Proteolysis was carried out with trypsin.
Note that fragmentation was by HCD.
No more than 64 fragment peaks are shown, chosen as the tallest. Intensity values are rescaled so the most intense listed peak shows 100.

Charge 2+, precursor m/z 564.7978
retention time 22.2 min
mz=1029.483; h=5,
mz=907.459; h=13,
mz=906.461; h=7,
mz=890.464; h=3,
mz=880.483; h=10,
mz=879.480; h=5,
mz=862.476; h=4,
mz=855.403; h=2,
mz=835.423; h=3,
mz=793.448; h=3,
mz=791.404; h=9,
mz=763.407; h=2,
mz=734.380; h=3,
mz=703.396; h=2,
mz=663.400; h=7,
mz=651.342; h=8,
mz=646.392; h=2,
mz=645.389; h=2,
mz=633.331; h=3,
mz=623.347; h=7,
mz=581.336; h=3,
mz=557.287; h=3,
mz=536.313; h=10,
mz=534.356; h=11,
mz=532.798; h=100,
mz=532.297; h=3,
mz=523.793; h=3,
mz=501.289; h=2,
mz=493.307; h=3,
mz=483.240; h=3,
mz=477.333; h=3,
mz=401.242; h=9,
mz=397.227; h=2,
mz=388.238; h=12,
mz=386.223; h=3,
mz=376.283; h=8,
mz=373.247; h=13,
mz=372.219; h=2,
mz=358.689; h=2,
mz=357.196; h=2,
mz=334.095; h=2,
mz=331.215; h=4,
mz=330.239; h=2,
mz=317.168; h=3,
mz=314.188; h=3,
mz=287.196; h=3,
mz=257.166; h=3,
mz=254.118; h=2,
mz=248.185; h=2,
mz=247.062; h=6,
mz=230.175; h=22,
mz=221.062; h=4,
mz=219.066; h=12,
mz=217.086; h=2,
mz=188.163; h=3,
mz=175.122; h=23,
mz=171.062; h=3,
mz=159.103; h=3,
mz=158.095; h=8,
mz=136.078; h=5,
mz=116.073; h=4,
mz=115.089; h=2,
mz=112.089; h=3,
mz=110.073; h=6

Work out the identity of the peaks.
112.09 imm(R-17), 136.08 imm(Y), 158.10 y1-17, 175.12 y1, 230.18 intact tag, 257.17 y2-17, 287.20 b1, 314.19 y3-17, 331.22 y3, 373.25 a2, 401.24 b2, 501.29 y5-64, 532.80 prec-64^2, 536.31 a3, 623.35 a4, 633.33 b4-18, 651.34 b4, 734.38 b5-64, 791.40 b6-64, 855.40 b6

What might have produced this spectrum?
(tmt)-GNYSM(ox)GVR (confidence 0.90)

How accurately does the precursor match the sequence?
From the calculated m/z, 564.7871, an error of +19.0 ppm follows.

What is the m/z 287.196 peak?
The peak at m/z 287.196 is b1: the first residue (G), charge 1+.

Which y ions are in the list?
y1 and y3.